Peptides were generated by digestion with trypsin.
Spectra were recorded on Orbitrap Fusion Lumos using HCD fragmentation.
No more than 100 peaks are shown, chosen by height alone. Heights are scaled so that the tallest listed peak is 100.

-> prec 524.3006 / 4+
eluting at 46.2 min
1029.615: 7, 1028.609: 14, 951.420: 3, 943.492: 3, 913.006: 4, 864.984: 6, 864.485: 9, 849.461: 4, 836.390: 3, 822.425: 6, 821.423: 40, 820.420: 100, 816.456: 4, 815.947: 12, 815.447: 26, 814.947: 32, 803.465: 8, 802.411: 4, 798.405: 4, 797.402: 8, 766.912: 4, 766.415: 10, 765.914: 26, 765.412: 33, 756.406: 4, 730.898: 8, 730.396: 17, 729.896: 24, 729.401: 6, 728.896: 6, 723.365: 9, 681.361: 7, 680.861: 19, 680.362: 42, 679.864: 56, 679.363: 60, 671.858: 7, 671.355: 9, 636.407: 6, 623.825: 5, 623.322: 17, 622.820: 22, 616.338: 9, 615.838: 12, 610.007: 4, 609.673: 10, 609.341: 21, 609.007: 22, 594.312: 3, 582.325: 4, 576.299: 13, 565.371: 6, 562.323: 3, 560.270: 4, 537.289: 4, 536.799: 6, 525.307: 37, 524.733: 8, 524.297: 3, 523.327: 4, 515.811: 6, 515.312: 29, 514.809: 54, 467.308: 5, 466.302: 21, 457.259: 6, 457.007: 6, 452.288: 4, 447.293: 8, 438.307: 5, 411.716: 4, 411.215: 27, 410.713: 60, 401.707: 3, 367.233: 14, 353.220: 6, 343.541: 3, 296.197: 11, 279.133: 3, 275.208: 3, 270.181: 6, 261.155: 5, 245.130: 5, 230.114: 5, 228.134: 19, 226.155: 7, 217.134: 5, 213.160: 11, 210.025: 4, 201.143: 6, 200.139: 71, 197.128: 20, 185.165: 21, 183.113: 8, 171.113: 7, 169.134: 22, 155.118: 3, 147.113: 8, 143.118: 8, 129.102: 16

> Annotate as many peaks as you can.
* 147.113 = y1+
* 275.208 = y2+
* 447.293 = y4+
* 562.323 = y5+
* 803.465 = y7+
* 1028.609 = y9+
* 514.809 = y9++
* 343.541 = y9+++
* 615.838 = y11++
* 729.896 = y13++
* 765.412 = y14++
* 814.947 = y15++
* 864.485 = y16++
* 913.006 = y17++
* 609.007 = y17+++
* 457.007 = y17++++
* 270.181 = b3+
* 367.233 = b4+
* 466.302 = b5+
* 565.371 = b6+
* 636.407 = b7+
* 671.355 = y12-H2O++
* 756.406 = y14-H2O++
* 129.102 = a2+
* 438.307 = a5+
* 524.297 = precursor++++
* 296.197 = internal-PVV
* 582.325 = internal-PKQLD
* 457.259 = y17++++ 13C
* 467.308 = b5+ 13C
* 515.312 = y9++ 13C
* 515.811 = y9++ 13C2
* 609.341 = y17+++ 13C
* 609.673 = y17+++ 13C2
* 610.007 = y17+++ 13C3
* 616.338 = y11++ 13C
* 671.858 = y12-H2O++ 13C
* 730.396 = y13++ 13C
* 730.898 = y13++ 13C2
* 765.914 = y14++ 13C
* 766.415 = y14++ 13C2
* 766.912 = y14++ 13C3
* 815.447 = y15++ 13C
* 815.947 = y15++ 13C2
* 864.984 = y16++ 13C
* 1029.615 = y9+ 13C

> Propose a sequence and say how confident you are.
VGIPVVAVESDPKQLDTAKK
How sure: 0.99